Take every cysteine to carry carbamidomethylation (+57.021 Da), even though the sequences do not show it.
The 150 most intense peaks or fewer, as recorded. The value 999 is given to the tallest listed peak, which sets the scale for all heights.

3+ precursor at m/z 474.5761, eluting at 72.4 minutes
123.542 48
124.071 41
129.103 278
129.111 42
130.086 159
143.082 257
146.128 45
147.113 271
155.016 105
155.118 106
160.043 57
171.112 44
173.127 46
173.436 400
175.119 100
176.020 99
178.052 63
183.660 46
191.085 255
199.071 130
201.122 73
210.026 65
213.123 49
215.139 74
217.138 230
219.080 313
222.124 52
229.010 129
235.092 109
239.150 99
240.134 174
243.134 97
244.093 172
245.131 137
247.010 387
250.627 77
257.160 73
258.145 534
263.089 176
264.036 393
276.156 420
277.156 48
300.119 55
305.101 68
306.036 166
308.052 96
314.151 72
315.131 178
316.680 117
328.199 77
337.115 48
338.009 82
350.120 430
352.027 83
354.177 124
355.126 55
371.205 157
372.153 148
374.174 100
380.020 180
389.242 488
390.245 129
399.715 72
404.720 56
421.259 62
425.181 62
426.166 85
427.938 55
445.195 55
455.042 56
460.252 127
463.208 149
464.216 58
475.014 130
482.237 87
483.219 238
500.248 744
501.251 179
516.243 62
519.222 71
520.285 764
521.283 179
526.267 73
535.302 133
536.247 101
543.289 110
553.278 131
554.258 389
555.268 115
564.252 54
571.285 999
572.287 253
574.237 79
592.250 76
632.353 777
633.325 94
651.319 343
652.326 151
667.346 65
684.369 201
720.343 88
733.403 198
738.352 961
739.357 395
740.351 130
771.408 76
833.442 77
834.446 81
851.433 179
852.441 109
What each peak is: y1-H2O (129.10), y1-NH3 (130.09), y1 (147.11), int(LS-CO) (173.13), int(SM-CO) (191.09), int(LS) (201.12), int(LE-CO) (215.14), int(ML-CO) (217.14), int(SM) (219.08), int(MM-CO) (235.09), b2-H2O (239.15), b2-NH3 (240.13), int(LE) (243.13), int(NE) (244.09), int(ML) (245.13), b4²⁺ (250.63), b2 (257.16), y2-H2O (258.15), int(MM) (263.09), y2 (276.16), int(NEA) (315.13), int(SMM) (350.12), b3-NH3 (354.18), b3 (371.21), int(QNE) (372.15), int(MLE) (374.17), y3 (389.24), y3 iso1 (390.25), int(LSMM) (463.21), int(LSMM) iso1 (464.22), b4-H2O (482.24), b4-NH3 (483.22), b4 (500.25), b4 iso1 (501.25), y4 (520.29), y9²⁺ (526.27), a5 (543.29), b5-H2O (553.28), b5-NH3 (554.26), b5 (571.29), b5 iso1 (572.29), y5 (651.32), y5 iso1 (652.33), b6-NH3 (667.35), b6 (684.37), y6-H2O (720.34), y6 (738.35), y6 iso1 (739.36), b7 (771.41), y7-H2O (833.44), y7-H2O iso1 (834.45), y7 (851.43), y7 iso1 (852.44)
Putative peptide: KQNEALSMMLEK (confidence 99%)
Formula: C59H104N16O20S2
Calculated mass: 1420.7054 Da
Mass error: +0.7 ppm
Matched intensity: 65%
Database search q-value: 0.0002
Residues whose order the peaks leave open: K1-Q2

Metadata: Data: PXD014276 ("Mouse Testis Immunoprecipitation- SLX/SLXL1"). The sample comes from Mus musculus. Sample conditions: material: testis lysate; treatment: SLX/SLXL1 antibody immunoprecipitation. Peptides were produced with trypsin as the protease. Precursor fragmentation: HCD.